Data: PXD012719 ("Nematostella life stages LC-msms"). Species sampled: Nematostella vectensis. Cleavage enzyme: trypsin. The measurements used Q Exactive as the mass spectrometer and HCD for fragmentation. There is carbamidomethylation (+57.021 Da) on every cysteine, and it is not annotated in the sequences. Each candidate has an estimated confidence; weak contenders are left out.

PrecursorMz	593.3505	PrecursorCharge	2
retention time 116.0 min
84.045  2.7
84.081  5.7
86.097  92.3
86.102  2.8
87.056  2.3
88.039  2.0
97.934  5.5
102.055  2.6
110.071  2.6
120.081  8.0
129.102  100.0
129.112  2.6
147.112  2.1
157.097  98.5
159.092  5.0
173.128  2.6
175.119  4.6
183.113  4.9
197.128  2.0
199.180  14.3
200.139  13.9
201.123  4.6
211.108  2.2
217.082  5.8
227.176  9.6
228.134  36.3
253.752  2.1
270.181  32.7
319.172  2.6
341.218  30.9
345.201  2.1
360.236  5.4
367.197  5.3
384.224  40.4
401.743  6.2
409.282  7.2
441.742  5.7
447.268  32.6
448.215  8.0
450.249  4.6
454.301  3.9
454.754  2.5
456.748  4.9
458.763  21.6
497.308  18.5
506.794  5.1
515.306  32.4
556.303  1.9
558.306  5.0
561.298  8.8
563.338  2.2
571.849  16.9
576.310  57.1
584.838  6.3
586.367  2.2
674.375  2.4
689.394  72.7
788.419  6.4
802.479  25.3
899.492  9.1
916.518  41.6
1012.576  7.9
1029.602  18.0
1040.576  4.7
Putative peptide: [Carbamyl]-ILNLIESGRK
Estimated probability: 85%
Explained intensity: 87%; Backbone bonds with an ion: 8 of 9; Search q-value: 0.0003; Taxon: Nematostella vectensis; Stretches of unproven order: G8-R9
Annotation:
84.05	E-H2O immonium
84.08	K-NH3 immonium
86.10	L/I immonium
87.06	N immonium
102.06	E immonium
129.10	a1
129.11	R immonium
147.11	y1
157.10	b1
199.18	internal LI-CO
200.14	internal LN-CO
217.08	internal ES
227.18	internal LI
228.13	internal LN
270.18	b2
341.22	internal LNL
345.20	y6^2+
360.24	y3
367.20	b3-NH3
384.22	b3
401.74	y7^2+
447.27	y4
450.25	y8-NH3^2+
454.30	internal LNLI
458.76	y8^2+
497.31	b4
506.79	y9-NH3^2+
515.31	y9^2+
576.31	y5
584.84	precursor-NH3^2+
689.39	y6
802.48	y7
899.49	y8-NH3
916.52	y8
1012.58	y9-NH3
1029.60	y9